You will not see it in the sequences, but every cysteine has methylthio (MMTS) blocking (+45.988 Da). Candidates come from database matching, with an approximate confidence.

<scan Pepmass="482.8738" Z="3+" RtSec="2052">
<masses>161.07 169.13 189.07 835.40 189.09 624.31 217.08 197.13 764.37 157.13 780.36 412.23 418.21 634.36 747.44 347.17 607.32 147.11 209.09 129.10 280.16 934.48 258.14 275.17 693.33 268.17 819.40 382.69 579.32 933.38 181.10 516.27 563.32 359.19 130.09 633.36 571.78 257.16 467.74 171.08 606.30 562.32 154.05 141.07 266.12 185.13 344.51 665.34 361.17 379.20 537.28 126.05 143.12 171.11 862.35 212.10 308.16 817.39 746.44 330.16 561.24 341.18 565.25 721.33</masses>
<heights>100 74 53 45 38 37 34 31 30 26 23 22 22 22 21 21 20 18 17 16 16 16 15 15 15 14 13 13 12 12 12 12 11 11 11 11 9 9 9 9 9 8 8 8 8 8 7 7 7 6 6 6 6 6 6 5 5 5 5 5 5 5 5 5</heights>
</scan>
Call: GMEPVAAS(+79.97)PDHQK
Estimated probability: 99%
Modifications: phosphorylation on S8 | Formula: C57H92N17O23PS | Mass error: -1.0 ppm | Intensity explained: 61% | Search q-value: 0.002 | Protein match: MalT-like TPR region domain-containing protein (AXG93_4295s1260, A0A176WC15) | Protein's organism: Marchantia polymorpha | Observed mass: 1445.600 Da | Order not fixed by the main ion series: G1-M2, P4-V5, A7-S8, P9-D10
Peak assignments: 161.07 -> a2, 169.13 -> internal-PV-CO, 189.07 -> b2, 835.40 -> y8-H3PO4, 624.31 -> y5, 197.13 -> internal-PV, 764.37 -> y7-H3PO4, 412.23 -> y3, 418.21 -> y8-H3PO4 2+, 347.17 -> y6-H3PO4 2+, 147.11 -> y1, 129.10 -> y1-H2O, 934.48 -> y9-H3PO4, 258.14 -> y2-NH3, 275.17 -> y2, 693.33 -> y6-H3PO4, 268.17 -> internal-PVA, 382.69 -> y7-H3PO4 2+, 933.38 -> y8, 516.27 -> y10-H3PO4 2+, 130.09 -> y1-NH3, 257.16 -> y2-H2O, 467.74 -> y9-H3PO4 2+, 606.30 -> y5-H2O, 266.12 -> internal-HQ, 143.12 -> internal-VA-CO, 171.11 -> internal-VA, 862.35 -> y7, 565.25 -> y10 2+

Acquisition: The biological material was derived from Marchantia polymorpha. Proteolysis was carried out with trypsin. Tandem mass spectra were obtained on Orbitrap Exploris 480 by means of HCD fragmentation.